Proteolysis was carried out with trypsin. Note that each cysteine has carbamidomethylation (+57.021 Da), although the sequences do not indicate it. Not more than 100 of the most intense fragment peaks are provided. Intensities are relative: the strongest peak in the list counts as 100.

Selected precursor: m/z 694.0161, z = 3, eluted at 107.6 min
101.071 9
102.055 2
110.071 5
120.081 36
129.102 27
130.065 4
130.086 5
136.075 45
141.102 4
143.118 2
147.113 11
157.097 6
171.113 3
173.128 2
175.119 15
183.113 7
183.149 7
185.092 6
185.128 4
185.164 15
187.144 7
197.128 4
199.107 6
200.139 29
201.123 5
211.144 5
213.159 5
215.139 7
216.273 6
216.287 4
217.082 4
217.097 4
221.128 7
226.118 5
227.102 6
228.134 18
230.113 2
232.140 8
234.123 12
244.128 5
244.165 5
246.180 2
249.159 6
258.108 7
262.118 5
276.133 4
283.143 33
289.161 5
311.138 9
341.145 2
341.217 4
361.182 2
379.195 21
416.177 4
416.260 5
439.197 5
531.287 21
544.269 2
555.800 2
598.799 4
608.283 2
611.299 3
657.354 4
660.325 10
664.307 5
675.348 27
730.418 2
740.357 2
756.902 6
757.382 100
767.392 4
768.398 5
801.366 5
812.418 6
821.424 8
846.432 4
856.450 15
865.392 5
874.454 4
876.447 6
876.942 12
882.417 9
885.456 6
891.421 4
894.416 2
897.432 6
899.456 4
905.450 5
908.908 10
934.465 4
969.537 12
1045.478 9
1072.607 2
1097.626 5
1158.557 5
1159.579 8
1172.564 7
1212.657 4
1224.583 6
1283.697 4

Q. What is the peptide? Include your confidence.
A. YFQEGTAADKLVPEGIEGR
ID confidence: 99%

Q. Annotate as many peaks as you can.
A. imm. Q (101.071), imm. E (102.055), imm. F (120.081), imm. Y (136.075), internal-GI-CO (143.118), internal-GI (171.113), y_1 (175.119), internal-LV-CO (185.164), internal-VP (197.128), internal-PE-CO (199.107), internal-LV (213.159), internal-PE (227.102), internal-GTA (230.113), y_2 (232.140), internal-DK (244.128), internal-QE (258.108), internal-FQ (276.133), a_2 (283.143), b_2 (311.138), y_3 (361.182), y_7(2+) (379.195), internal-QEGT (416.177), b_3 (439.197), y_5 (531.287), y_6 (660.325), y_7-NH3 (740.357), y_15(2+) (756.902), y_7 (757.382), y_16-H2O(2+) (812.418), y_16(2+) (821.424), y_8 (856.450), y_17-H2O(2+) (876.447), y_17-NH3(2+) (876.942), y_17(2+) (885.456), y_9 (969.537), y_10 (1097.626), y_11 (1212.657), b_11 (1224.583), y_12 (1283.697)

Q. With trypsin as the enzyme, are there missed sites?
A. No cut occurred after K10, so the count is 1.

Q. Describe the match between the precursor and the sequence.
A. Computed m/z 694.0164, giving -0.4 ppm error.